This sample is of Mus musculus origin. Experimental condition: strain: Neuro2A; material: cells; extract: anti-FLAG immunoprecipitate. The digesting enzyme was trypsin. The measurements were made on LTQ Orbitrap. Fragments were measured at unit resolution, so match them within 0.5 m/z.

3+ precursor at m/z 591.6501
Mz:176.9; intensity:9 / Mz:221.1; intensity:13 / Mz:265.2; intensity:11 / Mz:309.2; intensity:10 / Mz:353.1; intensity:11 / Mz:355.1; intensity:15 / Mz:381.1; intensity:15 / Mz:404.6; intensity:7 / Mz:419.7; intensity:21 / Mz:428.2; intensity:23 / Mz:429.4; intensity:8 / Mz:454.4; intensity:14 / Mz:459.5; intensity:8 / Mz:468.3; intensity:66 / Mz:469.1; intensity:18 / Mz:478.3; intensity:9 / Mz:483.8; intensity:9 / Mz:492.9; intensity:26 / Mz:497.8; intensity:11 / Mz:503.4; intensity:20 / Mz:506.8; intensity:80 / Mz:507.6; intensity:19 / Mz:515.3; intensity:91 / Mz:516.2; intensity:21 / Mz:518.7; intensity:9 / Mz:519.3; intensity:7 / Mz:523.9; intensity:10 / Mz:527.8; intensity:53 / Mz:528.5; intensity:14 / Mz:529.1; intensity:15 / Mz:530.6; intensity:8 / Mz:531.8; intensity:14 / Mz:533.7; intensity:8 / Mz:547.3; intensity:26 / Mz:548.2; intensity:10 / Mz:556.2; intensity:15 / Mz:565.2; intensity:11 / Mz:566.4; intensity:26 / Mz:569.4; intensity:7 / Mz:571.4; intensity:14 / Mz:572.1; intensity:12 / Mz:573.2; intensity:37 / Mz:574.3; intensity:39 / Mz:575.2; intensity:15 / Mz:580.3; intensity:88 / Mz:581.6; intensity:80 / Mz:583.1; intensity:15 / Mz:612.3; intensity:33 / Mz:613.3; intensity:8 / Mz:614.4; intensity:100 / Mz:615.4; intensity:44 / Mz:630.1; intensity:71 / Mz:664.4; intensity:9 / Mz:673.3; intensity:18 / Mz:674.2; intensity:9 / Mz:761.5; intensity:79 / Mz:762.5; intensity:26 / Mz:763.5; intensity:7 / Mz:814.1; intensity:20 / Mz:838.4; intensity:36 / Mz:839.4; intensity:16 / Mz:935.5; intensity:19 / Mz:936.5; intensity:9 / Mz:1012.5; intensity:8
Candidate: LVRGDAPEC[Propionamide]FVSPLAK (good)
Mods: propionamide on C9
Chemical formula: C79H129N21O23S
Calculated monoisotopic mass: 1771.9291 Da
Mass error: -0.3 ppm
Share of listed intensity explained: 64%
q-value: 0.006
Protein: Monofunctional C1-tetrahydrofolate synthase, mitochondrial (Mthfd1l, Q3V3R1)
Taxon: Mus musculus
Residues whose order the peaks leave open: L1-A6, P13-A15
Annotated peaks: [(355.1, "b7++"), (419.7, "b8++"), (428.2, "y4+"), (429.4, "y4+ iso1"), (468.3, "y8++"), (497.8, "b9-H2O++"), (506.8, "b9++"), (515.3, "y5+"), (516.2, "y5+ iso1"), (571.4, "b10-H2O++"), (580.3, "b10++"), (581.6, "y10++"), (612.3, "b6+"), (613.3, "b6+ iso1"), (614.4, "y6+"), (615.4, "y6+ iso1"), (630.1, "b11++"), (664.4, "b12-H2O++"), (673.3, "b12++"), (761.5, "y7+"), (762.5, "y7+ iso1"), (814.1, "b15++"), (838.4, "b8+"), (839.4, "b8+ iso1"), (935.5, "y8+"), (936.5, "y8+ iso1"), (1012.5, "b9+")]